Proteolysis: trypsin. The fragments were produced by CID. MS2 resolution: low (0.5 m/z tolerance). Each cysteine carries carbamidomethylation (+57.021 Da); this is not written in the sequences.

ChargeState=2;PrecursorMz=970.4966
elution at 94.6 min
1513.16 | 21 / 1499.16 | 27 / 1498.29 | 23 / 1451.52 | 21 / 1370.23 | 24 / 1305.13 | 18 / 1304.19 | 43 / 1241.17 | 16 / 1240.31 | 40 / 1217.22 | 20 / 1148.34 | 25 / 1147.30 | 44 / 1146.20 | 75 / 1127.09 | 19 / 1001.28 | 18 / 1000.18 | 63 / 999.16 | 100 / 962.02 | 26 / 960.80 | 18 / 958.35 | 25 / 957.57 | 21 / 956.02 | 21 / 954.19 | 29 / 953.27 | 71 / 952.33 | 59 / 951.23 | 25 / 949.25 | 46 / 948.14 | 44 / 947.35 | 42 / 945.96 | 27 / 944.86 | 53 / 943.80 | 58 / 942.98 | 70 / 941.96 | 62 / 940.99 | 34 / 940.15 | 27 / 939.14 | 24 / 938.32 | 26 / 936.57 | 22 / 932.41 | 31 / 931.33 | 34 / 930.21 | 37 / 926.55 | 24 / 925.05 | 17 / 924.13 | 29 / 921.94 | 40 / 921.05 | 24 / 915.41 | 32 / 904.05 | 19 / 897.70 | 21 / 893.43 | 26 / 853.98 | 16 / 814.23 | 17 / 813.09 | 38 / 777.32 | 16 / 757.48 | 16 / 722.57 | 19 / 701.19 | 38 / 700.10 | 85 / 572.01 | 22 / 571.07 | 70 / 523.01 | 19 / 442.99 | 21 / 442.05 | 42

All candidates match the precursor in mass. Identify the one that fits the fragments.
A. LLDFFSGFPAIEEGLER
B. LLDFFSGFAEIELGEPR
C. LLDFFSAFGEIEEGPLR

Choice C, LLDFFSAFGEIEEGPLR. The b and y ion matches total 3 for A, 9 for B and 14 for C.

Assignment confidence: 0.99
Fragment ions:
442.05,y4
571.07,y5
572.01,y5 M+1
700.10,y6
701.19,y6 M+1
813.09,y7
814.23,y7 M+1
924.13,y8-H2O or b8-NH3
940.99,b8
962.02,parent-NH3^2
999.16,y9
1000.18,y9 M+1
1127.09,b10
1146.20,y10
1147.30,y10 M+1
1217.22,y11
1240.31,b11
1241.17,b11 M+1
1304.19,y12
1305.13,y12 M+1
1451.52,y13
1498.29,b13
1499.16,b13 M+1